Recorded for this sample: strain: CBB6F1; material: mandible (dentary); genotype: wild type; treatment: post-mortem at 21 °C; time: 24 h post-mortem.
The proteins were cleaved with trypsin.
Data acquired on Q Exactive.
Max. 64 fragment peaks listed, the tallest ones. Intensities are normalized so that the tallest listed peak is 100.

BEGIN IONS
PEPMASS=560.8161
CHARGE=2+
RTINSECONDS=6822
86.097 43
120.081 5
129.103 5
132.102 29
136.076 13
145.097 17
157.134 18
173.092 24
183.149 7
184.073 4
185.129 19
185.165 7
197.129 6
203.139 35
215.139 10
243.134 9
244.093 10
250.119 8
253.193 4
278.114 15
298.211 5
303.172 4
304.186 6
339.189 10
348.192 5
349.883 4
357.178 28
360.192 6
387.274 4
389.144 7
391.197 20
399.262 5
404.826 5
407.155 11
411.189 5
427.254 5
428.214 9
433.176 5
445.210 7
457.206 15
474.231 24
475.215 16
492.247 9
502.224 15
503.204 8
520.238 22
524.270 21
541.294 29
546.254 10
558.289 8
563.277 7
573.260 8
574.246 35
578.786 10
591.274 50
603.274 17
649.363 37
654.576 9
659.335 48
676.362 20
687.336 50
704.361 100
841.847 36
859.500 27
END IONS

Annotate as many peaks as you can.
132.102 (y1 +L) | 203.139 (y2 +A) | 304.186 (y3 +T) | 185.129 (b2 +LA) | 298.211 (b3 +L) | 427.254 (b4 +E) | 541.294 (b5 +N) | 704.361 (b6 +Y) | 399.262 (y4-H2O) | 676.362 (y6-H2O) | 524.270 (b5-NH3) | 687.336 (b6-NH3) | 157.134 (a2) | 357.178 (int(LEN)) | 389.144 (int(ENY-H2O)) | 391.197 (int(NYI)) | 407.155 (int(ENY)) | 428.214 (int(ALEN)) | 492.247 (int(NYIT)) | 520.238 (int(LENY)) | 86.097 (immonium L/I) | 136.076 (immonium Y)

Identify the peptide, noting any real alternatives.
LALENYITAL (prob. 99%)

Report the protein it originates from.
Amyloid-beta precursor protein (App, P12023), residues 471 to 480.

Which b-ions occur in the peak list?
b2, b3, b4, b5 and b6.

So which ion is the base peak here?
mz=704.361; ion=b6; description=the first 6 residues (LALENY), charge 1+

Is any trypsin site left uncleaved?
Zero missed sites.